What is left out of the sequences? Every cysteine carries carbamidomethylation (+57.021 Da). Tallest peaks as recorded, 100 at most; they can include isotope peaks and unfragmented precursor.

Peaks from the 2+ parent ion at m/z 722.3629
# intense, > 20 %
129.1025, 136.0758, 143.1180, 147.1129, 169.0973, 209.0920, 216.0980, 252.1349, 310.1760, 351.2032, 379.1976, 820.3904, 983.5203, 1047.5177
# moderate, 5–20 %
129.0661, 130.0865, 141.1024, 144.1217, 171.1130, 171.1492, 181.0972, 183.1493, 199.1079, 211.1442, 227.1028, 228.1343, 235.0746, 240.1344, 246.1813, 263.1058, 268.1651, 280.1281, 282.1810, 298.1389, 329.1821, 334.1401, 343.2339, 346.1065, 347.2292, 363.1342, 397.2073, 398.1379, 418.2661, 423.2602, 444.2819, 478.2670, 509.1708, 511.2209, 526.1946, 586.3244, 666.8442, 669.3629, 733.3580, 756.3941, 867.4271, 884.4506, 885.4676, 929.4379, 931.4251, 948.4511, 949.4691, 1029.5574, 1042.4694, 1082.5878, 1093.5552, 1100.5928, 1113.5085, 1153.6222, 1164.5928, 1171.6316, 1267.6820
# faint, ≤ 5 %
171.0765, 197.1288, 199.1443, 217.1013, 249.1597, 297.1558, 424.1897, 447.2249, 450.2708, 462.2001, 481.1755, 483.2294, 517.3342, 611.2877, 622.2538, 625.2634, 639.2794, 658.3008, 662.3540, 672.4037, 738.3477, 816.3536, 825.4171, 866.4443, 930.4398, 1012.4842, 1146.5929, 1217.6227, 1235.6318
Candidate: EPAVVQSM(+15.99)YIYK 99%
Modifications: oxidation on M8; Molecular formula: C66H102N14O20S; Bonds covered: 10 of 11; Residues the ladder does not order: E1-P2
Interpreted peaks:
379.1976  b4-H2O
310.1760  y2
147.1129  y1
983.5203  y8-CH4SO
1047.5177  y8
820.3904  y6
209.0920  b2-H2O
129.1025  y1-H2O
136.0758  imm. Y
756.3941  y6-CH4SO
130.0865  y1-NH3
398.1379  SM(+15.99)Y internal
199.1079  a2
948.4511  y7
423.2602  y3
268.1651  PAV internal
586.3244  y4
298.1389  b3
931.4251  y7-NH3
884.4506  y7-CH4SO
478.2670  b5-H2O
280.1281  b3-H2O
526.1946  QSM(+15.99)Y internal
511.2209  SM(+15.99)YI internal
1153.6222  y10-CH4SO
1082.5878  y9-CH4SO
227.1028  b2
397.2073  b4
733.3580  y5
363.1342  QSM(+15.99) internal
669.3629  y5-CH4SO
1217.6227  y10
462.2001  VQSM(+15.99) internal
1146.5929  y9
424.1897  M(+15.99)YI internal

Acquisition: The study's record names Spodoptera frugiperda and Trichoplusia ni. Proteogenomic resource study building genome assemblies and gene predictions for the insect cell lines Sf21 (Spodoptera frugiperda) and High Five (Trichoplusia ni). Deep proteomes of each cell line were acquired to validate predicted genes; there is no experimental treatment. The sample: strain: Sf21; material: cells; extract: tryptic peptides, high pH reversed-phase prefractionated; method: MaxQuant Andromeda peak list, HCD FTMS. The peptides come from proteins digested with trypsin. Note that fragments of known charge are reported as if singly charged.